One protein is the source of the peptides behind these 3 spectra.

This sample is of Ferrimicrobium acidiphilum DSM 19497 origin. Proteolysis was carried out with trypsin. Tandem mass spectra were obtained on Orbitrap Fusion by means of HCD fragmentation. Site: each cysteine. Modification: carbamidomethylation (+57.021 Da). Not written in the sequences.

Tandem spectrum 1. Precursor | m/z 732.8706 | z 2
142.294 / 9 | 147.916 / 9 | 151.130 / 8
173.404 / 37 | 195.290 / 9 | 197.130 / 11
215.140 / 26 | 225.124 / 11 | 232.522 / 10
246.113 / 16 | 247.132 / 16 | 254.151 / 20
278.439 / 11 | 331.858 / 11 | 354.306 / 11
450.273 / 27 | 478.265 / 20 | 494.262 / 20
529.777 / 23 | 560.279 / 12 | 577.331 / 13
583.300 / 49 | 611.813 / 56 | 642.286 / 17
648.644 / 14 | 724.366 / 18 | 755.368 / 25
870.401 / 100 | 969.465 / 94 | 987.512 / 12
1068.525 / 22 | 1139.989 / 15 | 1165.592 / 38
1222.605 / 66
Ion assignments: y9 = 870.401, y10 = 969.465, y13 = 1222.605, y13^2+ = 611.813, y12^2+ = 583.300, y12 = 1165.592, a2 = 215.140, y8 = 755.368, y11 = 1068.525, b5-H2O = 478.265, int GPV = 254.151, precursor-NH3^2+ = 724.366, y7 = 642.286, y2 = 247.132, b6-H2O = 577.331, b2-H2O = 225.124, int PV = 197.130
First choice: ELGPVVDIHGGGSDL
Probability: 0.99

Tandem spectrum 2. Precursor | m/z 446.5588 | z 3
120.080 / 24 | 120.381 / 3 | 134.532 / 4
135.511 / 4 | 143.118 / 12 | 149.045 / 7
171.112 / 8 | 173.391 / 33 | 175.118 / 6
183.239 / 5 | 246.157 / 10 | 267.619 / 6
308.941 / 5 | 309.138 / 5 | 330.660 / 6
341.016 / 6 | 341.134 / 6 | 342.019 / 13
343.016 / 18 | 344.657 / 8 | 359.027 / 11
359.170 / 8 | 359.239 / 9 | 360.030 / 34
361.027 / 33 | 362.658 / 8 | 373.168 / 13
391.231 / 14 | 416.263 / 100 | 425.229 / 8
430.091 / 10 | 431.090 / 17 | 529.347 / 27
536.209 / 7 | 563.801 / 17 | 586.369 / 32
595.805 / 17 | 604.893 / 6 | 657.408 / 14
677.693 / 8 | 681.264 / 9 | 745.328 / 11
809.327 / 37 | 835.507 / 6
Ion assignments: y4 = 416.263, b7 = 809.327, y6 = 586.369, y5 = 529.347, imm(F) = 120.080, y11^2+ = 595.805, y11-CH4SO^2+ = 563.801, y7 = 657.408, int GL-CO = 143.118, b7-CH4SO = 745.328, y2 = 246.157, y3 = 359.239, b5 = 681.264, int GL = 171.112, precursor-CH4SO^3+ = 425.229, y1 = 175.118, b4^2+ = 267.619, b5^2+ = 341.134
First choice: FDRDM(+15.99)AGLGLAR
Probability: 0.99

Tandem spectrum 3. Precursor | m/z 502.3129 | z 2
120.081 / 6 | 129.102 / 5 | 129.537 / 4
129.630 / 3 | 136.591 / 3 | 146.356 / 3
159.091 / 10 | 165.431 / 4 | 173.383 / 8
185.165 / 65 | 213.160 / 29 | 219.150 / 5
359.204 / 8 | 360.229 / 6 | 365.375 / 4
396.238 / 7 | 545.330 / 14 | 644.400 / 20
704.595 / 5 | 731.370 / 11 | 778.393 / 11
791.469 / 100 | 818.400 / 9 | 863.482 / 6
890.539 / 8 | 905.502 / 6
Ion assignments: y7 = 791.469, a2 = 185.165, b2 = 213.160, y6 = 644.400, y5 = 545.330, y8 = 890.539, y7^2+ = 396.238, imm(F) = 120.081, b3 = 360.229, y1-H2O = 129.102
First choice: LVFVGDLLK
Probability: 0.99

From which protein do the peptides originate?
L-cysteine:1D-myo-inositol 2-amino-2-deoxy-alpha-D-glucopyranoside ligase (mshC, A0A0D8FY50).

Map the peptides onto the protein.
FDRDMAGLGLAR (93-104), ELGPVVDIHGGGSDL (216-230), LVFVGDLLK (274-282).

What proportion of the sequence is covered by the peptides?
Coverage 10% (36/373 residues).